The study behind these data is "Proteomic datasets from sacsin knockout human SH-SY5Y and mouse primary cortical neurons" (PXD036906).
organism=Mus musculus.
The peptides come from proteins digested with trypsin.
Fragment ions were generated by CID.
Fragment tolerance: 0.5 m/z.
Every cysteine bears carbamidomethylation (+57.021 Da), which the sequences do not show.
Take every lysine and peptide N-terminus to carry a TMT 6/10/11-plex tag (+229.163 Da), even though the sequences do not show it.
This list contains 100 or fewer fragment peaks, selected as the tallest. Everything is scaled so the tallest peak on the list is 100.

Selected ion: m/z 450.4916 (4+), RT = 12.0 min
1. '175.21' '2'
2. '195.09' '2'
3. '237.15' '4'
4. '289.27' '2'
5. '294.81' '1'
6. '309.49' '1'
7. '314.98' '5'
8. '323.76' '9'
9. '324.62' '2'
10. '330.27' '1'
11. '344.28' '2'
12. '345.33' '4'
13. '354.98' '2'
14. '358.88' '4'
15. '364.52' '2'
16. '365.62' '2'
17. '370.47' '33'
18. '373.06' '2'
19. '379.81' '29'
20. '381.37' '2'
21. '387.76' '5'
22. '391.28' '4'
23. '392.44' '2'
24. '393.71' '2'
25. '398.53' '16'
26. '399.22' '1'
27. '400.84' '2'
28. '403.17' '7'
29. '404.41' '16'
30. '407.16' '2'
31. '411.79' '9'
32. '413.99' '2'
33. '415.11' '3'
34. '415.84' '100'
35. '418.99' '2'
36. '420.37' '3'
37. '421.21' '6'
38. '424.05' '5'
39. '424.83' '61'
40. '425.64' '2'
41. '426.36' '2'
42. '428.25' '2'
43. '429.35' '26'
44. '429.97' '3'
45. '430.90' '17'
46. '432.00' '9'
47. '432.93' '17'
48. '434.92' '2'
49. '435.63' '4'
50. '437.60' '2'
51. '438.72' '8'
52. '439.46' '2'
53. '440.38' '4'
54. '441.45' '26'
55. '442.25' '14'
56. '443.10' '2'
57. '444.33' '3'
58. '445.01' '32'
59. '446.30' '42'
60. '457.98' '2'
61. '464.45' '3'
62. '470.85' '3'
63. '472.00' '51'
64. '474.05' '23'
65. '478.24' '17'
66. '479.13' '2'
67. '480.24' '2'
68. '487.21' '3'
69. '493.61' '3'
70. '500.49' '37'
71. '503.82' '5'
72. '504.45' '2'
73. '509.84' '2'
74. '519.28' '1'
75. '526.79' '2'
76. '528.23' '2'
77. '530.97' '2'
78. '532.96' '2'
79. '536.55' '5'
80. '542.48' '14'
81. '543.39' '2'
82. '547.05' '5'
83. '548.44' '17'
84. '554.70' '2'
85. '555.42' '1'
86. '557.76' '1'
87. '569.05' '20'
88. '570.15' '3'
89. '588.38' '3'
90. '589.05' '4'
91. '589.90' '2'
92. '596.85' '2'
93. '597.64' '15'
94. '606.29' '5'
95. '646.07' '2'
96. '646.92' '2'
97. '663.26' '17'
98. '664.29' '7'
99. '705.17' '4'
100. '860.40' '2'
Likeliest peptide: EKPEGHGQSSER
Reliability: near certain
Not ruled out: nothing close
Molecular formula: C69[13C]8H125N21[15N]2O26 | Calculated mass: 1797.9375 Da | Precursor error: -0.1 ppm | Intensity explained: 36% | Bond coverage: 7 of 11 | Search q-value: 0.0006 | Taxon: Mus musculus | Measured neutral mass: 1797.937 Da
Peak identities:
y1 175.21
b6^3 379.81
y3 391.28
y7^2 400.84
y8^2 429.35
b8^3 441.45
parent-H2O^4 446.30
b4^2 472.00
y4 478.24
y4 isotope 479.13
b5^2 500.49
y10^2 or b11^3 542.48
b6^2 569.05
b7^2 597.64
y5 606.29
y6 663.26
y6 isotope 664.29